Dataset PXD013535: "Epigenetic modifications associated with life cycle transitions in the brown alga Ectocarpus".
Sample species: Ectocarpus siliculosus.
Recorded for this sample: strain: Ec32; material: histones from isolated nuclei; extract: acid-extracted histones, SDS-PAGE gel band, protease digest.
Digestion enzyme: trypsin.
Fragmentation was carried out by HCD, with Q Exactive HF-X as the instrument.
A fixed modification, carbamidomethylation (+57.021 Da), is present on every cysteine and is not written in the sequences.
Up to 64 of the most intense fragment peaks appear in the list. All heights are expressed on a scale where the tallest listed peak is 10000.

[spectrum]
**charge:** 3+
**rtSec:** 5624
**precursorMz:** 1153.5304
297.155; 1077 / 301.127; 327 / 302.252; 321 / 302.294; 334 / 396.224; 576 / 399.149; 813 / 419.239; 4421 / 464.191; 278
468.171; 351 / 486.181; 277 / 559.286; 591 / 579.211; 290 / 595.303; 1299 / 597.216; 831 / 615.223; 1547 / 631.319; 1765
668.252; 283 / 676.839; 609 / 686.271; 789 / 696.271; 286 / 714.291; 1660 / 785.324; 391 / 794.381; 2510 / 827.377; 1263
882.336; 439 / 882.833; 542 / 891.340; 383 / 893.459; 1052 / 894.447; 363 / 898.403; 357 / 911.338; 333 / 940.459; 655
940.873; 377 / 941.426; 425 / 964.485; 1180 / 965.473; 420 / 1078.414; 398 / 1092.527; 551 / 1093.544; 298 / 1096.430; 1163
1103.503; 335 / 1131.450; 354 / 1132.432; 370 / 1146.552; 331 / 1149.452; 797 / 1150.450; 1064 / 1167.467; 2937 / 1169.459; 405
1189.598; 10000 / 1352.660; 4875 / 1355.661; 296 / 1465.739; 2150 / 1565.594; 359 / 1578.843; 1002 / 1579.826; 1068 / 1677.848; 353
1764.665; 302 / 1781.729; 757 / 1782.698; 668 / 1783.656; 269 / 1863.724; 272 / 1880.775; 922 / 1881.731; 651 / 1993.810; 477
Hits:
#1 WNYDGSSTGQAPGEDSEVIIYPQAVYPDPFR (prob. 99%)
Monoisotopic mass: 3457.5739 Da | Mass error: -1.3 ppm | Species: Ectocarpus siliculosus | Stretches of unproven order: W1-N2, G5-T8, G9-Q10, P12-D15, S16-V18, P27-D28, P29-R31
Annotated peaks: 419.239 = y_3 | 631.319 = y_5 | 794.381 = y_6 | 893.459 = y_7 | 964.485 = y_8 | 1092.527 = y_9 | 1189.598 = y_10 | 595.303 = y_10++ | 1352.660 = y_11 | 676.839 = y_11++ | 1465.739 = y_12 | 1578.843 = y_13 | 1146.552 = y_20++ | 301.127 = b_2 | 464.191 = b_3 | 579.211 = b_4 | 911.338 = b_8 | 1096.430 = b_10 | 1167.467 = b_11 | 1565.594 = b_15 | 1880.775 = b_18 | 1993.810 = b_19 | 1078.414 = b_10-H2O | 1149.452 = b_11-H2O | 1150.450 = b_11-NH3 | 1764.665 = b_17-NH3 | 1863.724 = b_18-NH3 | 297.155 = int(QAP) | 396.224 = int(PQAV) | 399.149 = int(PGED) | 486.181 = int(PGEDS) | 559.286 = int(PQAVY) | 615.223 = int(PGEDSE)